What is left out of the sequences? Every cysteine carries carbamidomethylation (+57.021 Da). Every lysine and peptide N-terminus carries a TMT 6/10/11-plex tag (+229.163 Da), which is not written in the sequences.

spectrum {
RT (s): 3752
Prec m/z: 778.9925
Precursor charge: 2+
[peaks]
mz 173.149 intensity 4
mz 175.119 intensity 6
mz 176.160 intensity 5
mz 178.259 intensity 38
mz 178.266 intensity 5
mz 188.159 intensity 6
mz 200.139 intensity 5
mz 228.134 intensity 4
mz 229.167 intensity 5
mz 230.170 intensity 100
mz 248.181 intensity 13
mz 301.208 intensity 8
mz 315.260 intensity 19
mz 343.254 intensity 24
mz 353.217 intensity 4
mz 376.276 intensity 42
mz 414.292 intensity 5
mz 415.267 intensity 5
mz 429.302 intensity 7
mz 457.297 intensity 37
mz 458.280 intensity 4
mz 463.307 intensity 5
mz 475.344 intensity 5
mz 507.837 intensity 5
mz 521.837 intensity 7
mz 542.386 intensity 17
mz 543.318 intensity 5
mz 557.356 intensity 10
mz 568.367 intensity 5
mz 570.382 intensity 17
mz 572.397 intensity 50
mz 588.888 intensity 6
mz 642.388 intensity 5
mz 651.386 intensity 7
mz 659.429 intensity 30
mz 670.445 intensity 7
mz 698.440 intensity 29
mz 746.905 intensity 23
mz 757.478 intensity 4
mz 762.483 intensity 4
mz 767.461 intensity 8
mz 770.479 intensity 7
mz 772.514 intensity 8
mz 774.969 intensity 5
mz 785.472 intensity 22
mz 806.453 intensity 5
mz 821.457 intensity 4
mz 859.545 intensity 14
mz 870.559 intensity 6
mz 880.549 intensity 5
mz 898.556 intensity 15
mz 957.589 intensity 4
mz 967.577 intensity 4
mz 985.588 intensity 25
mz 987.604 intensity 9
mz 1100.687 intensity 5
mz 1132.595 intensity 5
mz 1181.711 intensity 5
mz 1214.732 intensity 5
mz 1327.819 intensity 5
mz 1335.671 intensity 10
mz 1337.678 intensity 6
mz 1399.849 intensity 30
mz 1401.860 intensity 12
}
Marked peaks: 200.139 -> int. NI-CO | 228.134 -> int. NI | 230.170 -> cleaved tag | 315.260 -> a1 | 343.254 -> b1 | 376.276 -> y1 | 429.302 -> a2 | 457.297 -> b2 | 475.344 -> y2 | 542.386 -> a3 | 570.382 -> b3 | 572.397 -> y3 | 659.429 -> y4 | 670.445 -> a4 | 698.440 -> b4 | 757.478 -> a5 | 767.461 -> b5-H2O | 770.479 -> precursor-NH3++ | 772.514 -> y5 | 785.472 -> b5 | 859.545 -> y6 | 870.559 -> a6 | 880.549 -> b6-H2O | 898.556 -> b6 | 957.589 -> a7 | 967.577 -> b7-H2O | 985.588 -> b7 | 987.604 -> y7 | 1100.687 -> y8 | 1181.711 -> b9 | 1214.732 -> y9
Best candidate: LNIQSLSPVK [99%]
Modifications: only the fixed ones
Intensity explained: 66%
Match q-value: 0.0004

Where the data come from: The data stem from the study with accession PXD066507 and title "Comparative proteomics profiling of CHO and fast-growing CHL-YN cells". The origin of the sample is Cricetulus griseus. Experimental condition: tmt channels: CHO-K1-IgG cells, CHL-YN-IgG cells, lung tissue (triplicates); fraction: 23. Digest: trypsin. Fragment spectra were generated by HCD and measured on Orbitrap Fusion Lumos.